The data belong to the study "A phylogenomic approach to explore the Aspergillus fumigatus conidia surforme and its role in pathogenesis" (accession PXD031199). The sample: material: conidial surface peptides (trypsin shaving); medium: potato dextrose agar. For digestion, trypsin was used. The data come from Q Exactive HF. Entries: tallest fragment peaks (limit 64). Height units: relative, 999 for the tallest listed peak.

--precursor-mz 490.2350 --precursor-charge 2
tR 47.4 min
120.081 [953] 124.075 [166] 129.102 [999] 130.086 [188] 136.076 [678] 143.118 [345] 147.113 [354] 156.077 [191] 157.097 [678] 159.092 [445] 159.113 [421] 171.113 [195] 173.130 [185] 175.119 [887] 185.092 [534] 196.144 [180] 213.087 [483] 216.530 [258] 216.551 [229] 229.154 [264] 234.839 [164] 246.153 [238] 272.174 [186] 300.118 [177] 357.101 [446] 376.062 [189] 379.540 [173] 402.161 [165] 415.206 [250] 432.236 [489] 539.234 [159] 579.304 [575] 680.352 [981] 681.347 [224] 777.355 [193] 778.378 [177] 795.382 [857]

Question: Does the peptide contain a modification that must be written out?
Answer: No, there is none to report.

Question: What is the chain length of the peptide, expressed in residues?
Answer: 8 residues.

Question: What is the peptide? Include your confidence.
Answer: SPDTFWAR (confidence 0.99)

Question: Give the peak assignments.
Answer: 120.08 = immonium F, 157.10 = a2, 159.09 = immonium W, 175.12 = y1, 185.09 = b2, 213.09 = internal PD, 246.15 = y2, 300.12 = b3, 415.21 = y3-NH3, 432.24 = y3, 579.30 = y4, 680.35 = y5, 795.38 = y6

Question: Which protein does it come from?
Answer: Acetyl-coenzyme A synthetase (An04g05620, A0A3F3RQV9, Aspergillus niger), residues 55 to 62; the same sequence is also encoded elsewhere (other genes: 9).